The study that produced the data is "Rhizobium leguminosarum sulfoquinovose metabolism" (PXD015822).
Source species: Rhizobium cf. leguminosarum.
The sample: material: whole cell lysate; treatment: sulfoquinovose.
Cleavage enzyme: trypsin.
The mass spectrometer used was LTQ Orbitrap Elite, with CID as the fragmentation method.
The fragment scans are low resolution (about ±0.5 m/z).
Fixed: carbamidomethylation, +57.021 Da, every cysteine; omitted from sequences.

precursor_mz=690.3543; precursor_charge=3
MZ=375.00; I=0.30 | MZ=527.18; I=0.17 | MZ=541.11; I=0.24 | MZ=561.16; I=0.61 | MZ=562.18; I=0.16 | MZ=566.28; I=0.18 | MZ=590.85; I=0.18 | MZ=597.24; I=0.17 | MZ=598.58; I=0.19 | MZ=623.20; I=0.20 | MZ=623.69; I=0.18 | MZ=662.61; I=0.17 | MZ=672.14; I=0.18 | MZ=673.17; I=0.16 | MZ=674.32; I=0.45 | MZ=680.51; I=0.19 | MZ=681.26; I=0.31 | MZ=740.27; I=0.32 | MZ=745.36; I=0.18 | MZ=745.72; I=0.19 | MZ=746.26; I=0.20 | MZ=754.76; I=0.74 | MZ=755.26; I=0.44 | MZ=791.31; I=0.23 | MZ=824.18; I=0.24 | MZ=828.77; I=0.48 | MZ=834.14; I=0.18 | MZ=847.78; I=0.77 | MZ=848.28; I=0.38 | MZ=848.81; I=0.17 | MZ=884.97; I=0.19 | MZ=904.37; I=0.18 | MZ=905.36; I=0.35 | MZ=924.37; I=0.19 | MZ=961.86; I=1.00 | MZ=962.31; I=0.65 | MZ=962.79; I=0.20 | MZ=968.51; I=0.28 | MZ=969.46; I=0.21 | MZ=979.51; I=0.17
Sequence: GGAVHMSAISGIDQALWDIK - almost certain, 99%
Modified residues: none
Theoretical neutral mass: 2068.0412 Da
Precursor error: -0.0 ppm
Bond coverage: 10 of 19
Measured neutral mass: 2068.041 Da
Annotated peaks:
375.00	y3
541.11	b12²⁺
561.16	y4
562.18	y4+i
598.58	b13²⁺
623.69	y11²⁺
662.61	b14²⁺
674.32	y5
745.36	y6
754.76	b16²⁺
824.18	b9 or y15²⁺
847.78	b17²⁺
905.36	b18²⁺
961.86	b19²⁺
968.51	b11
969.46	b11+i